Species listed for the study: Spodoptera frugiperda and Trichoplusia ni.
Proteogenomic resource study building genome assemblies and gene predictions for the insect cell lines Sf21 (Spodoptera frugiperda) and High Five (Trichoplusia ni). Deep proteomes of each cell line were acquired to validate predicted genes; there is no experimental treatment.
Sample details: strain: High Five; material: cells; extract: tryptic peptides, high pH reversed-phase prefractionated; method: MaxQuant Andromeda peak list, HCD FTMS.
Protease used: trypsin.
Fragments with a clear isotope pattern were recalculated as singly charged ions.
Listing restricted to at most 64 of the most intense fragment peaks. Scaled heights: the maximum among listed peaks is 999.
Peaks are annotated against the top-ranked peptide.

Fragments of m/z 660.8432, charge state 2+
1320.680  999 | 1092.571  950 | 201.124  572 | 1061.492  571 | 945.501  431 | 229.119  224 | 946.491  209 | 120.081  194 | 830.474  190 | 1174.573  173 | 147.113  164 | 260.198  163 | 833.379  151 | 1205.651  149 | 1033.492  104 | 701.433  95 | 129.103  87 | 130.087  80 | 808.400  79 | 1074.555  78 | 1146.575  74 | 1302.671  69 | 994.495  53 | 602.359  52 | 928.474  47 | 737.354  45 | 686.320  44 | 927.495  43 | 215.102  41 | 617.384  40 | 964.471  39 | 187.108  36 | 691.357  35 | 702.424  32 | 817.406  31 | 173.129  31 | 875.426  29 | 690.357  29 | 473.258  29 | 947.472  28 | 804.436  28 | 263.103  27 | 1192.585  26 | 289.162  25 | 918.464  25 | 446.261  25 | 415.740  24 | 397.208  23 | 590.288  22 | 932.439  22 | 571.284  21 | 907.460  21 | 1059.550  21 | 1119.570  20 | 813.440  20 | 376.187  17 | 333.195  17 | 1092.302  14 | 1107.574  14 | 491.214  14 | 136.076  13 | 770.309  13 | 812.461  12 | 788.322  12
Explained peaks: 147.113 y1; 260.198 y2; 446.261 y4; 602.359 y5; 701.433 y6; 830.474 y7; 415.740 y7^2; 945.501 y8; 473.258 y8^2; 1092.571 y9; 1205.651 y10; 229.119 b2; 376.187 b3; 491.214 b4; 875.426 b7; 932.439 b8; 1061.492 b9; 1174.573 b10; 129.103 y1-18; 130.087 y1-17; 812.461 y7-18; 813.440 y7-17; 927.495 y8-18; 928.474 y8-17; 1074.555 y9-18; 201.124 a2; 1033.492 a9; 1146.575 a10; 1320.680 p; 263.103 int FD; 120.081 imm. F
Best candidate: DLFDEVRGEIK, probability 0.99
Molecular formula: C58H93N15O20; Monoisotopic mass: 1319.6721 Da; Explained intensity: 81%; Bonds covered: 10 of 10; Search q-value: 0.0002; Protein match: H/ACA ribonucleoprotein complex subunit 2-like protein (LOC113498906, A0A7E5W3Q7); Position in protein: 140-150; Precursor neutral mass: 1319.672 Da